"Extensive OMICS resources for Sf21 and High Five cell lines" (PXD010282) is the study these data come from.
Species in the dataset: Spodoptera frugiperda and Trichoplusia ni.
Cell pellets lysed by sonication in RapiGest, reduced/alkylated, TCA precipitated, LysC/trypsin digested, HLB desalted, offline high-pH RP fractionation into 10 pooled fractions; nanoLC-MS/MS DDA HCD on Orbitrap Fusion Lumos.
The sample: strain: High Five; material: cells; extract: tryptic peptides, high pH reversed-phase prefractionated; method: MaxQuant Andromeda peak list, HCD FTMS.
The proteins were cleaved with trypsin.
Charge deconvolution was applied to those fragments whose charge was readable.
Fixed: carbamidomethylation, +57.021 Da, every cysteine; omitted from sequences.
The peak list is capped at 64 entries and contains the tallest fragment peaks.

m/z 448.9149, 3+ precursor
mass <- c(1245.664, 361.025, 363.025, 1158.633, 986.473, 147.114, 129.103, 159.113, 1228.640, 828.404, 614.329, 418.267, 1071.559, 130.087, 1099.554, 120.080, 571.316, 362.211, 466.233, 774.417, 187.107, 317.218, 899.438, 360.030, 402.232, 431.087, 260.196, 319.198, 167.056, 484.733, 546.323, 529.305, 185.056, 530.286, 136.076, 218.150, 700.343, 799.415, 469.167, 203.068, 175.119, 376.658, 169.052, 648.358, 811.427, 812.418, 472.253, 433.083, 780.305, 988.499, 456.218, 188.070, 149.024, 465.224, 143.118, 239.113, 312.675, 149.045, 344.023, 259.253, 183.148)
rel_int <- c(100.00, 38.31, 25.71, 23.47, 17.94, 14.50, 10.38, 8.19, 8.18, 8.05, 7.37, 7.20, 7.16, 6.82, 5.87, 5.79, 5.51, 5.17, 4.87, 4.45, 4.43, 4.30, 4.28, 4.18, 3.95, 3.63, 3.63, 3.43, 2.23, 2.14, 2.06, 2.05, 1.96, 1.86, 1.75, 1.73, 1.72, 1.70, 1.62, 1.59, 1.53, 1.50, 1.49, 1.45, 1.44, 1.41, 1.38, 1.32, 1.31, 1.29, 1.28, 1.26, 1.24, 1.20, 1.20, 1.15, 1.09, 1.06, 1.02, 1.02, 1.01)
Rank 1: VSVREPMQTGIK
Certainty: confident, 99%
Elemental formula: C57H101N17O18S
Monoisotopic mass: 1343.7231 Da
Mass error: -0.2 ppm
Intensity explained: 55%
Backbone bonds with an ion: 9 of 11
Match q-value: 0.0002
Precursor neutral mass: 1343.723 Da
Identified fragments: {"1245.664": "y11", "1158.633": "y10", "147.114": "y1", "129.103": "y1-18", "159.113": "y3^2", "1228.640": "y11-17", "614.329": "y11-18^2", "418.267": "y4", "130.087": "y1-17", "571.316": "b5", "774.417": "y7", "187.107": "b2", "317.218": "y3", "260.196": "y2", "546.323": "y5", "529.305": "y5-17", "530.286": "y9^2", "799.415": "b7", "472.253": "internal SVRE"}